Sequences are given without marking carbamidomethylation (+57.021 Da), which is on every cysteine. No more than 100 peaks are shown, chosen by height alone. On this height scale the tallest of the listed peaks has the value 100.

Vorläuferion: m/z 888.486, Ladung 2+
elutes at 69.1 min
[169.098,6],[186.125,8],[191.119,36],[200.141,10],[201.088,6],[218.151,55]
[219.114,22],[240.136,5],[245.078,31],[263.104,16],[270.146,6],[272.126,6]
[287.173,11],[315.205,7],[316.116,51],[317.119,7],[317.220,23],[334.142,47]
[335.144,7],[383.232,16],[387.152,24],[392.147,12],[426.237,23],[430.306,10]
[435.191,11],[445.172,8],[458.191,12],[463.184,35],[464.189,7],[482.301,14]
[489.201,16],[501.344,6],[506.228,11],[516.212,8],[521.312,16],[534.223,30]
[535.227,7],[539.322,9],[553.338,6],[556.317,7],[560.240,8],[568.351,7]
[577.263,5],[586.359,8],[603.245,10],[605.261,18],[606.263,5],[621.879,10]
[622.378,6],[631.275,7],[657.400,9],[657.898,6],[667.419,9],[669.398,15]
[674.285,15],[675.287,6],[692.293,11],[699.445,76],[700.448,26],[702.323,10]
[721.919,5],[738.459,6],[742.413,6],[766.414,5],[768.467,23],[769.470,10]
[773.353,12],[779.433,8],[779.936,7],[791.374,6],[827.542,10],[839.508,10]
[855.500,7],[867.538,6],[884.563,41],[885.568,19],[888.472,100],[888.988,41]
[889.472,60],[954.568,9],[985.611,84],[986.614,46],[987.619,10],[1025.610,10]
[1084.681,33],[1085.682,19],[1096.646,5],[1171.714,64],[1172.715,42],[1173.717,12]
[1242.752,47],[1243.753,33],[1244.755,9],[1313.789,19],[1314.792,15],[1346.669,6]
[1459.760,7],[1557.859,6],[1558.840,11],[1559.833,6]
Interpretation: AFDEAASVTGKPTALVAK, probability 99%
Mods: none; Elemental formula: C79H130N20O26; Share of listed intensity explained: 73%; Bond coverage: 14 of 17; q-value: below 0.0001; Protein match: transketolase (692848, Q2F645); Position in protein: 224-241; Organism: Bombyx mori; Residues the ladder does not order: A1-F2, P12-T13, A17-K18
Labelled peaks: 186.125: internal GK, 191.119: a2, 200.141: y2-H2O, 201.088: internal EA, 218.151: y2, 219.114: b2, 245.078: internal DE, 263.104: internal FD, 270.146: internal PTA, 272.126: internal EAA, 287.173: internal TGK, 316.116: internal DEA, 317.119: internal DEA+i, 317.220: y3, 334.142: b3, 335.144: b3+i, 383.232: internal PTAL, 387.152: internal DEAA, 392.147: internal FDE, 430.306: y4, 435.191: a4, 445.172: b4-H2O, 463.184: b4, 464.189: b4+i, 482.301: internal PTALV, 501.344: y5, 506.228: a5, 516.212: b5-H2O, 534.223: b5, 535.227: b5+i, 553.338: internal PTALVA, 577.263: a6, 586.359: y12²⁺, 605.261: b6, 606.263: b6+i, 621.879: y13²⁺, 622.378: y13²⁺+i, 657.400: y14²⁺, 657.898: y14²⁺+i, 674.285: b7-H2O, 675.287: b7-H2O+i, 692.293: b7, 699.445: y7, 700.448: y7+i, 721.919: y15²⁺, 773.353: b8-H2O, 779.433: y16²⁺, 779.936: y16²⁺+i, 827.542: y8, 867.538: y9-NH3, 884.563: y9, 885.568: y9+i, 985.611: y10, 986.614: y10+i, 987.619: y10+2i, 1084.681: y11, 1085.682: y11+i, 1171.714: y12, 1172.715: y12+i, 1173.717: y12+2i, 1242.752: y13, 1243.753: y13+i, 1244.755: y13+2i, 1313.789: y14, 1314.792: y14+i, 1346.669: b14, 1459.760: b15, 1557.859: y16

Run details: Sample origin: Bombyx mori. Experimental condition: material: whole animal; time: egg, freshly laid (white); stage: egg. The digest was prepared with trypsin. Instrument: Orbitrap Exploris 480, HCD.